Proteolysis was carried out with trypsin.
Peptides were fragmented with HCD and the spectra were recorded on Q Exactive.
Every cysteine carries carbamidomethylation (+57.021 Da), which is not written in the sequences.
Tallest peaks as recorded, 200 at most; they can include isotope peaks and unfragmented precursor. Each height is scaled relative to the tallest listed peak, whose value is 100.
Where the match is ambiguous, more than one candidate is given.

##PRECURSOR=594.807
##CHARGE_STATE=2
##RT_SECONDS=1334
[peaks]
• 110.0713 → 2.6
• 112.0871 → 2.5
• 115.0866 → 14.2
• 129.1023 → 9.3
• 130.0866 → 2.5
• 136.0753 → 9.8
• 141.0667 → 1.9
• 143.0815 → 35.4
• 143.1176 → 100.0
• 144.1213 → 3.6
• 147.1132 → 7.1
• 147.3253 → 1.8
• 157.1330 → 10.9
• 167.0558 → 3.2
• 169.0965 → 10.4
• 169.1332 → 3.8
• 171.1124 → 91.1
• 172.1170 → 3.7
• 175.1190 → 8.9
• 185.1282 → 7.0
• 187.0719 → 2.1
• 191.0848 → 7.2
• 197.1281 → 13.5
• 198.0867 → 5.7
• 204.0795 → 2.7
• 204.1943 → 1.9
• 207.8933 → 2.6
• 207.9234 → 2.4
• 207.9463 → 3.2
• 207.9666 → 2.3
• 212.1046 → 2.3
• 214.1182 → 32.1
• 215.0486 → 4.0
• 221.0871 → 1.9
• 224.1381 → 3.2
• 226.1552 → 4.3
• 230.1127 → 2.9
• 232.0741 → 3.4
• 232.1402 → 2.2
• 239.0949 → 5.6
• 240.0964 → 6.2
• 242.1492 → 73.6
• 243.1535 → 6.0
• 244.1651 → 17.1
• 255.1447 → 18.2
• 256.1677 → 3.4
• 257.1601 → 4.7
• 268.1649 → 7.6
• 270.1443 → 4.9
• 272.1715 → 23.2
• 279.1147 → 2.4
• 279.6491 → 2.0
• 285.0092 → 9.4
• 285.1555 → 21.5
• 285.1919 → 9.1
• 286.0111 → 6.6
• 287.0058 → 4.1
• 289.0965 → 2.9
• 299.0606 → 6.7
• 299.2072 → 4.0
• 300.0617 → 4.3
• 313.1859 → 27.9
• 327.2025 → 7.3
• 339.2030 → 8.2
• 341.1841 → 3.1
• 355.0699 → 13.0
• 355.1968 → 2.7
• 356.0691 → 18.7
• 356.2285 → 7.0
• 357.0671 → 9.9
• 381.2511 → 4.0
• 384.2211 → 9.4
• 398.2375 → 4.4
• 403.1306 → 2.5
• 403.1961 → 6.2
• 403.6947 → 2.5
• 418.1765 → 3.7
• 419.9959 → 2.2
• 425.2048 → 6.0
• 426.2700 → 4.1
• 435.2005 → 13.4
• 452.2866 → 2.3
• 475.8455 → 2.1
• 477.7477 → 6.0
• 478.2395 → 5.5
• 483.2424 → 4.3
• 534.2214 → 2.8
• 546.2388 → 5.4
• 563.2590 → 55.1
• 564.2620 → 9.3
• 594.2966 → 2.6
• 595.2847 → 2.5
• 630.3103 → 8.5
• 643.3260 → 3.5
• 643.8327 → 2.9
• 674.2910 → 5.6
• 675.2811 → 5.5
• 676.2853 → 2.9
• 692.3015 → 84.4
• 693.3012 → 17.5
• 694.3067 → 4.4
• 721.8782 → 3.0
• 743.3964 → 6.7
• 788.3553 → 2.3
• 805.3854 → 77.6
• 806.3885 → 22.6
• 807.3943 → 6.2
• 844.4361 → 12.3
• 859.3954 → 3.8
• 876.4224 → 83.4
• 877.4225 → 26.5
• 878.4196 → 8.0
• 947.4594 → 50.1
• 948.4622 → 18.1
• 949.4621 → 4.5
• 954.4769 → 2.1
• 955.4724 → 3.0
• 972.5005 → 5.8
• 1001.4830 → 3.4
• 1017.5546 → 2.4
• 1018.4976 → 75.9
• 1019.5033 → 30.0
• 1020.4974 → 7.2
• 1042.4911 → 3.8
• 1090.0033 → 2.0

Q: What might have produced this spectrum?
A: AVAAALEQM(diox)PR (confidence 0.90)

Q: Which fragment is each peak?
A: 112.0871 (immonium R-NH3), 115.0866 (int. AA-CO), 143.0815 (int. AA), 143.1176 (a2), 144.1213 (a2 isotope), 157.1330 (int. AL-CO), 171.1124 (b2), 172.1170 (b2 isotope), 175.1190 (y1), 185.1282 (int. AL), 214.1182 (int. AAA), 224.1381 (b3-H2O), 242.1492 (b3), 243.1535 (b3 isotope), 255.1447 (y2-NH3), 272.1715 (y2), 285.1919 (a4), 313.1859 (b4), 327.2025 (int. AAAL), 356.2285 (a5), 384.2211 (b5), 403.1961 (y6^2), 403.6947 (y6^2 isotope), 418.1765 (y3-NH3), 435.2005 (y3), 534.2214 (int. LEQM(diox)), 563.2590 (y4), 564.2620 (y4 isotope), 674.2910 (y5-H2O), 675.2811 (y5-NH3), 676.2853 (y5-NH3 isotope), 692.3015 (y5), 693.3012 (y5 isotope), 694.3067 (y5 2nd isotope), 788.3553 (y6-NH3), 805.3854 (y6), 806.3885 (y6 isotope), 807.3943 (y6 2nd isotope), 859.3954 (y7-NH3), 876.4224 (y7), 877.4225 (y7 isotope), 878.4196 (y7 2nd isotope), 947.4594 (y8), 948.4622 (y8 isotope), 949.4621 (y8 2nd isotope), 1018.4976 (y9), 1019.5033 (y9 isotope)

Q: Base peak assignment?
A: m/z 143.1176 represents a2, namely the first 2 residues (AV), charge 1+, minus CO.

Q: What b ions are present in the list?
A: b2, b3, b4 and b5.